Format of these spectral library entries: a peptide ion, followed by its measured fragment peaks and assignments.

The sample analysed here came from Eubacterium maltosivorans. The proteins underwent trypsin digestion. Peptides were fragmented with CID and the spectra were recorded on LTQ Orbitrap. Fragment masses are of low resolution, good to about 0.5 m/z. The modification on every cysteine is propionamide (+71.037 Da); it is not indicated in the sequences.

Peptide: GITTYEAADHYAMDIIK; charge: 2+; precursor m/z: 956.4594
1176.51   100 (y10)
1539.42   91 (y13 or b14)
1765.54   86 (b16)
1376.35   70 (y12)
1105.57   68 (y9)
1652.55   65 (b15)
1247.63   62 (y11)
1222.50   48 (b11)
1248.75   48 (y11 13C)
761.32   45
1087.67   45
948.09   43
871.96   39
1294.39   38
821.09   38 (y14^2)
1377.40   37 (y12 13C)
804.16   36
947.24   33 (precursor-H2O^2)
1424.87   33
1275.85   32
824.50   31
863.70   31
1522.68   30
1017.70   27
990.18   27 (y8)
938.75   26
1058.72   26
1597.33   25
1270.75   24
989.46   23
1153.41   23
770.87   23
1163.53   23
857.23   22
1246.97   22
885.33   21
1293.31   21 (b12)
1186.38   21
807.65   21
826.76   20 (b15^2)
1540.39   20
1624.65   20
518.16   20 (b5-H2O)
1521.93   19
872.96   19
875.21   19
1133.28   19
813.30   19
991.17   18 (y8 13C)
1326.72   18
1289.43   18
864.46   17
1207.51   17
1262.69   17
619.53   17
1286.56   16
890.00   15
404.61   15
373.33   15 (y3 or b4)
689.62   15
1697.08   15
627.90   14
1653.53   14 (b15 13C)
349.98   14
Certainty: 99%

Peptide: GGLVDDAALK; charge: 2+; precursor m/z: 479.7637
632.29   100 (y6)
731.40   75 (y7)
327.12   24 (b4)
227.98   22 (b3)
299.00   22 (a4)
422.77   21 (y8^2)
812.30   17 (b9)
517.33   9 (y5)
461.20   9
470.76   8 (precursor-H2O^2)
462.02   6
442.21   6 (b5)
381.25   5
331.26   4 (y3)
260.30   4 (y2)
699.14   4 (b8)
326.42   4
681.32   4 (b8-H2O)
633.26   4 (y6 13C)
794.24   3 (b9-H2O)
147.12   3 (y1)
466.09   3
462.79   3
436.65   2
423.54   2
610.16   2
443.86   2
414.19   2
237.22   1
601.31   1
199.78   1
199.18   1
382.38   1
732.60   1
425.34   1
628.41   1
348.16   1
366.20   1
457.51   1
402.55   1
367.36   1
765.73   1
242.74   1
403.93   1
Certainty: 99%

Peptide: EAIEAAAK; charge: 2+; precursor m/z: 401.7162
392.89   100 (precursor-H2O^2)
383.91   45
392.13   29
567.12   27
345.32   26
360.19   25 (y4)
289.22   22 (y3)
218.28   20 (y2)
638.09   20
383.11   19
489.29   17 (y5)
301.66   16 (y6^2)
385.78   15
524.09   15
384.82   15
424.80   14
396.15   13
496.27   13 (b5-H2O)
395.53   12
146.99   11 (y1)
295.52   10
393.80   10
368.64   10
602.40   9 (y6)
296.24   9 (b3-H2O)
503.28   7
529.08   7
357.32   7
386.99   7
355.13   7
495.51   7
390.26   7
521.25   7
366.96   6
128.95   5
360.93   5
355.91   5
268.06   5
366.25   5
337.75   5
370.22   4
480.77   4
502.26   4
303.26   4
249.13   4
168.98   4
592.75   4
379.24   4
689.04   4
365.22   4
520.11   3
403.91   3
130.02   3
616.37   3
349.97   3
330.09   3
604.40   3
287.83   3
435.42   3
372.63   3
273.78   3
298.78   3
201.15   3
519.42   3
Certainty: 99%

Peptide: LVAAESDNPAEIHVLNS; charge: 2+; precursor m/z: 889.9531
881.73   100
1211.36   72
873.21   61
980.53   58
892.65   42
780.82   42 (b15^2)
837.85   38 (b16^2)
1296.60   37
800.26   32
1560.60   31
812.19   29
838.60   26
683.25   26
1447.11   25 (b14)
826.60   25
1098.62   24
968.93   24
1209.36   23
1093.35   23
784.48   22
801.56   21
1097.82   21 (b11)
1144.63   20
612.66   20
769.33   19
1210.39   19
1407.25   18
569.35   18 (y5)
770.41   18
1295.54   18
802.42   18
1193.48   17
813.65   17
871.04   17
682.10   17
1219.75   17
1094.46   16
848.44   16
979.31   16
829.70   15
1192.74   14 (b12-H2O)
1081.54   14
783.83   14
731.32   14
1163.80   13
772.41   12
811.20   12
723.97   12
1348.61   12
775.58   10
1212.23   10
456.45   10 (a5)
831.88   10
788.76   10
867.02   10
803.78   9
787.93   9
677.08   9
1567.72   9
837.08   9
686.24   9
981.57   9
781.47   8
500.03   8
Certainty: 99%

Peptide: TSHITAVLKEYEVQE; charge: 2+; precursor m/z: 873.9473
800.37   100 (b14^2)
861.71   89
1471.63   73 (b13)
855.74   70
847.24   54
823.44   40 (b8 or y14^2)
853.51   40
851.52   33
864.60   32 (precursor-H2O^2)
924.33   32 (y7)
852.78   31
1243.49   31 (b11)
795.35   30
736.40   29
1137.01   29
710.45   28 (b7)
1308.26   26
1372.45   26 (b12)
791.31   26
858.92   26
951.50   25 (b9)
845.87   23
857.86   23
856.54   22
801.08   20
1161.08   18
759.88   18
706.62   17
849.40   17
1138.28   17
1023.05   16
838.37   15
779.84   15 (y13^2)
709.83   15
848.27   15
1244.85   14
942.24   14
787.23   14
683.13   14
749.60   13
1136.02   13
893.29   13
824.74   13
1064.20   12
923.05   12
827.33   12
258.24   12
774.80   12
1018.46   12
1453.66   11 (b13-H2O)
815.04   11
833.45   11
841.40   11
865.49   10
1065.34   10
1124.26   10
626.92   10
876.72   9
819.05   9
967.10   9
1199.35   9
611.18   9 (b6)
745.01   9
1037.85   9
Certainty: 99%